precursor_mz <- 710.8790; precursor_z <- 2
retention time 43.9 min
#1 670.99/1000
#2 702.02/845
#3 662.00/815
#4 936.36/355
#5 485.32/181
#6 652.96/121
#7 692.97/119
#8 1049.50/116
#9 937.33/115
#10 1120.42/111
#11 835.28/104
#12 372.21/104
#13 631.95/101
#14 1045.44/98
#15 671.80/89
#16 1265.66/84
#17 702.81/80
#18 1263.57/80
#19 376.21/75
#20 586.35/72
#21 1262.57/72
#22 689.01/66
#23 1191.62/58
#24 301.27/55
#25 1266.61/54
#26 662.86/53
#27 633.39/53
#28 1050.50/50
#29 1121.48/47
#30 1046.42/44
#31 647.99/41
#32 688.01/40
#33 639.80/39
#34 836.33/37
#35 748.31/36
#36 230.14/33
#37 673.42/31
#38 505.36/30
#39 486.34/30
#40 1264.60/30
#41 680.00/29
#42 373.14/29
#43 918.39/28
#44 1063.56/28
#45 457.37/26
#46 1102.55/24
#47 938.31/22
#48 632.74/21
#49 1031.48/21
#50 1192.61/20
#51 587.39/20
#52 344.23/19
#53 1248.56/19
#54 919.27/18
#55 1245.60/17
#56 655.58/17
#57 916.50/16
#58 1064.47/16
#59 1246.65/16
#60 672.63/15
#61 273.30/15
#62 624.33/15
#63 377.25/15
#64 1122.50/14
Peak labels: 702.02 precursor-18^2, 936.36 y5, 485.32 b3, 1049.50 y6, 937.33 y5 13C, 1120.42 y7, 835.28 y4, 372.21 b2, 1045.44 b7, 376.21 y1, 586.35 b4, 301.27 b1, 1050.50 y6 13C, 1121.48 y7 13C, 1046.42 b7 13C, 836.33 y4 13C, 748.31 y3, 673.42 b5, 505.36 y2, 486.34 b3 13C, 373.14 b2 13C, 918.39 y5-18, 457.37 a3, 1102.55 y7-18, 1031.48 y6-18, 587.39 b4 13C, 344.23 a2, 916.50 b6, 377.25 y1 13C
Call: [+229.1629]-AAITSY[+79.9663]EK[+229.1629]
Estimated confidence: 99%
Mods: a TMT 6/10/11-plex tag on the N-terminus, phosphorylation on Y6 and a TMT 6/10/11-plex tag on K8 | Calculated mass: 1419.7416 Da | Intensity explained: 45% | Bond coverage: 7 of 7 | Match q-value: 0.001 | Protein match: High affinity immunoglobulin epsilon receptor subunit gamma (FCER1G, P30273) | Residues: 53-60 | Precursor neutral mass: 1419.743 Da | Residues whose order the peaks leave open: none

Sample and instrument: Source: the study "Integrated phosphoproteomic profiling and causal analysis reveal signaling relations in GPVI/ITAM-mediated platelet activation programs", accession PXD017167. Organism of origin: Homo sapiens. Platelet lysis in deoxycholate, trypsin digestion, anti-pTyr immunoaffinity enrichment then TiO2 phosphopeptide enrichment, TMT 10-plex labeling, 2D reversed-phase LC-MS/MS (SPS-MS3) on Orbitrap Fusion. Experimental condition: material: washed platelets; clinical group: healthy; extract: phosphotyrosine immunoaffinity enriched peptides. Enzymatic digestion was performed using trypsin. Instrument: Orbitrap Fusion ETD, CID. The fragment scans are low resolution (about ±0.5 m/z).